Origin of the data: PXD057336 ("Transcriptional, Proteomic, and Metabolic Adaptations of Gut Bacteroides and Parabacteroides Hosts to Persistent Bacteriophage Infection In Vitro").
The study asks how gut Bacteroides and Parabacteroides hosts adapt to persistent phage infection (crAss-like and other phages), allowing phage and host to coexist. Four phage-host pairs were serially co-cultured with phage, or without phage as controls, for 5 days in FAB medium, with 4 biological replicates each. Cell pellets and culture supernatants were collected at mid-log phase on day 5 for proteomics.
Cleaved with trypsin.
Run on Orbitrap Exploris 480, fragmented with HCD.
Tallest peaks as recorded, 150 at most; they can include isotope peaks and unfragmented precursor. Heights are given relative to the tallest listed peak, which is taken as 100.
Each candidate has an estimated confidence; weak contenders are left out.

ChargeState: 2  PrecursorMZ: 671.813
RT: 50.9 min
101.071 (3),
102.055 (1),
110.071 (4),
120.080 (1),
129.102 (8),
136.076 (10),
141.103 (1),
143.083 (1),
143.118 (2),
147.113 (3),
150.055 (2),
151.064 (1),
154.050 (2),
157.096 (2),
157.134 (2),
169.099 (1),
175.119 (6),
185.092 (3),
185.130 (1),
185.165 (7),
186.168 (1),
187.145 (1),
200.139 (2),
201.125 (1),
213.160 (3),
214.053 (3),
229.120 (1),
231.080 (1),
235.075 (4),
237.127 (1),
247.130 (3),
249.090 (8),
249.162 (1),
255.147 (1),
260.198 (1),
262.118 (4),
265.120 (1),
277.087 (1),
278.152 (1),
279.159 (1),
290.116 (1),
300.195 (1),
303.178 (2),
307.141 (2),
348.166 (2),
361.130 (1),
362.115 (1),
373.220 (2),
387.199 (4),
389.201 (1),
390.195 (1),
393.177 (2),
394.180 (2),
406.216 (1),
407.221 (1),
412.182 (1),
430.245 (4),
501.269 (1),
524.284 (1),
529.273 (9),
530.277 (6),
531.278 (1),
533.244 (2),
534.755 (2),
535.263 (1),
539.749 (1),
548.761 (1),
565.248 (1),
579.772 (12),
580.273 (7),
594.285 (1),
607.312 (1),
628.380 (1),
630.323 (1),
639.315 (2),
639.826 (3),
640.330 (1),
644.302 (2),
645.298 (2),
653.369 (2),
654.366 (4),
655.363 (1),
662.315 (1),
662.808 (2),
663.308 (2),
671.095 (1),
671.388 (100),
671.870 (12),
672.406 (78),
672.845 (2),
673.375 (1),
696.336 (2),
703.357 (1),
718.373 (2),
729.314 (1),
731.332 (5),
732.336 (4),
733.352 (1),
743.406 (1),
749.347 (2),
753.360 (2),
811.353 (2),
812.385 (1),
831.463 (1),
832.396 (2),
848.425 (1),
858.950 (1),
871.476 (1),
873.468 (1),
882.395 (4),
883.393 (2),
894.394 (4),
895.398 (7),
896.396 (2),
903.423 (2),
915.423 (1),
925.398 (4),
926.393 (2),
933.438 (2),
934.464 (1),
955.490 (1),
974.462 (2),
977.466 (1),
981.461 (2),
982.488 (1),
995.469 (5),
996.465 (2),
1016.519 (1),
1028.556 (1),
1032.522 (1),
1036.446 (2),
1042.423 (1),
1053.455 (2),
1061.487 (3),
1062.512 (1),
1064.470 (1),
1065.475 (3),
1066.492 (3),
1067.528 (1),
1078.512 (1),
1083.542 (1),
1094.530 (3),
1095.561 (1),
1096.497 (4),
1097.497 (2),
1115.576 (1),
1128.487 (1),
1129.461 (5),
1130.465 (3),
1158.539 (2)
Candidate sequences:
1. TM(ox)VGEKSPSYLD (prob. 90%)
Mods: oxidation on M2 | Chemical formula: C57H91N13O22S | Matched intensity: 13% | Bonds covered: 6 of 11 | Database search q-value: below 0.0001 | Observed mass: 1341.611 Da | Order not fixed by the main ion series: T1-M2, G4-K6, P8-S9, L11-D12
Ions assigned:
- y(2), 247.130
- y(5), 594.285
- y(9), 995.469
- y(10), 1094.530
- b(2), 249.090
- b(3), 348.166
- b(6), 662.315
- b(7), 749.347
- b(9), 933.438
- b(10), 1096.497
- b(10)++, 548.761
- y(2)-H2O, 229.120
- y(9)-H2O, 977.466
- b(2)-CH4SO, 185.092
- b(2)-H2O, 231.080
- b(6)-H2O, 644.302
- b(7)-H2O, 731.332
- b(9)-H2O, 915.423
- b(10)-H2O++, 539.749
- precursor-H2O++, 662.808
- imm. E, 102.055
- imm. Y, 136.076
- precursor-H2O++ M+1, 663.308
- b(7)-H2O M+1, 732.336
- y(9) M+1, 996.465
- b(10) M+1, 1097.497